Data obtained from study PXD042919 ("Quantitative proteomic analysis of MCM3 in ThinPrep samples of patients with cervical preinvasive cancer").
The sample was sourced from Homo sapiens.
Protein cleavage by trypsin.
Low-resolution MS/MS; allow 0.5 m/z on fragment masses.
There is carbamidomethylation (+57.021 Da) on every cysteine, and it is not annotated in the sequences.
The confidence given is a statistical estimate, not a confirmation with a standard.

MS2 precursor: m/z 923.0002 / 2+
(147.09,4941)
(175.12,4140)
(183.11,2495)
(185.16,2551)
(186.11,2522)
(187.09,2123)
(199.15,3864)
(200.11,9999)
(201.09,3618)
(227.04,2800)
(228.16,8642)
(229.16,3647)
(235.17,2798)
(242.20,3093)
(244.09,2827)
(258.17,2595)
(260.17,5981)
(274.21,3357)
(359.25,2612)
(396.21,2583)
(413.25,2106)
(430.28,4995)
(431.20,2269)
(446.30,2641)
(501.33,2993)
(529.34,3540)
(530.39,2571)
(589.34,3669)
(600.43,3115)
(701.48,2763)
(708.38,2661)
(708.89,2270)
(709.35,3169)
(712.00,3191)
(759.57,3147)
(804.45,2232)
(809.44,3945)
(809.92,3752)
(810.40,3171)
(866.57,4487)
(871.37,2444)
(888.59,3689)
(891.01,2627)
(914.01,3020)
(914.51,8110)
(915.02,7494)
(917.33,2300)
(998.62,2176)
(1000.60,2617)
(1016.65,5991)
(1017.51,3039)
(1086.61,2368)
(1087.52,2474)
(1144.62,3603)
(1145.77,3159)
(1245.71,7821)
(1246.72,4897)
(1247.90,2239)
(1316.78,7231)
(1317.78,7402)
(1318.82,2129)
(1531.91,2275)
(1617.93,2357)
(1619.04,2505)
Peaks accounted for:
147.09,y1
260.17,y2
359.25,y3
446.30,y4
589.34,y5
759.57,y7
888.59,y8
1016.65,y9
1144.62,y10
1245.71,y11
1316.78,y12
708.38,y13++
1617.93,y15
809.44,y15++
228.16,b2
430.28,b4
529.34,b5
600.43,b6
701.48,b7
1086.61,b10
242.20,y2-H2O
998.62,y9-H2O
413.25,b4-NH3
200.11,a2
501.33,a5
914.01,p-H2O++
1017.51,y9 iso1
1145.77,y10 iso1
1246.72,y11 iso1
1317.78,y12 iso1
1619.04,y15 iso1
Putative peptide: NLSDVATKQEGLE[Methyl]SVLK
Assignment confidence: 90%
Alternatives: none close
Chemical formula: C79H137N21O29
Calculated mass: 1843.9891 Da
Matched intensity: 56%
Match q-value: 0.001
Source protein: Junction plakoglobin (JUP, P14923)
Residues: 378-394